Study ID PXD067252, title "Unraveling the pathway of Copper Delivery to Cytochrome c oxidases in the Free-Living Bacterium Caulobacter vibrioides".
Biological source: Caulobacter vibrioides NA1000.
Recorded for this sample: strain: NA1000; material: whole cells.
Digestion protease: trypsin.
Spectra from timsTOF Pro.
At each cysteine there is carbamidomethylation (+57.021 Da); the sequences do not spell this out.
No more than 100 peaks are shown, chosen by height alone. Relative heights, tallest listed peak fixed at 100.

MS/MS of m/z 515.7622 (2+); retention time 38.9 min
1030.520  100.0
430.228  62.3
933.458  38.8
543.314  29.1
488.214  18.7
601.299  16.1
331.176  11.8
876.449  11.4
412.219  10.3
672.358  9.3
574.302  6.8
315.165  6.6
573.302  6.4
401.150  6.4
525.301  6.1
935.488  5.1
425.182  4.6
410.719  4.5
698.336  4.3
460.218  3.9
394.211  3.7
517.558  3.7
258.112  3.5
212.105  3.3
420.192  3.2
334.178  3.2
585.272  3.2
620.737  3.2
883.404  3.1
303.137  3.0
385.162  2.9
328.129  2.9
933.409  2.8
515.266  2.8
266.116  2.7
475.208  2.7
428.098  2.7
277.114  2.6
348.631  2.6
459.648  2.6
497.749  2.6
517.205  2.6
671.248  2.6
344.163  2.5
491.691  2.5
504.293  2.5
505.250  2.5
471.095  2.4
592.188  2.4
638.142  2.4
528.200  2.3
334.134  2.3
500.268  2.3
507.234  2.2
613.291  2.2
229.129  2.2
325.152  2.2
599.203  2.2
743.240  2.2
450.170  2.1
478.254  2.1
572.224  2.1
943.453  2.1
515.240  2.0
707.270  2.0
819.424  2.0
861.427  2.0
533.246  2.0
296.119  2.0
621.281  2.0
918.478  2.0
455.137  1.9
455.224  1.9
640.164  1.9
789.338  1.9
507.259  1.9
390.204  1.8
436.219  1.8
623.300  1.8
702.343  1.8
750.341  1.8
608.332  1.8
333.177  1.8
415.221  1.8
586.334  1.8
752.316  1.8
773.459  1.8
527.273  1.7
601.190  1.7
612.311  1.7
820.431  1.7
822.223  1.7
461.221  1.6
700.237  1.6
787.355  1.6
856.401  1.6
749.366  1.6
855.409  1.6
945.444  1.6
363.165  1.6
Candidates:
1. PGGFELPEGK [0.99]
Mods: none
Formula: C47H71N11O15
Calculated mass: 1029.5131 Da
Share of listed intensity explained: 61%
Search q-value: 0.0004
Organism: Caulobacter vibrioides
Precursor neutral mass: 1029.510 Da
Ion assignments: b3 at 212.11 | y3-H2O at 315.17 | y3 at 333.18 | FEL internal at 390.20 | y4-H2O at 412.22 | y4 at 430.23 | a5 at 460.22 | a5 isotope at 461.22 | b5 at 488.21 | y5-H2O at 525.30 | y5 at 543.31 | a6 at 573.30 | b6 at 601.30 | y6 at 672.36 | y7 at 819.42 | y7 isotope at 820.43 | y8 at 876.45 | y9 at 933.46 | precursor at 1030.52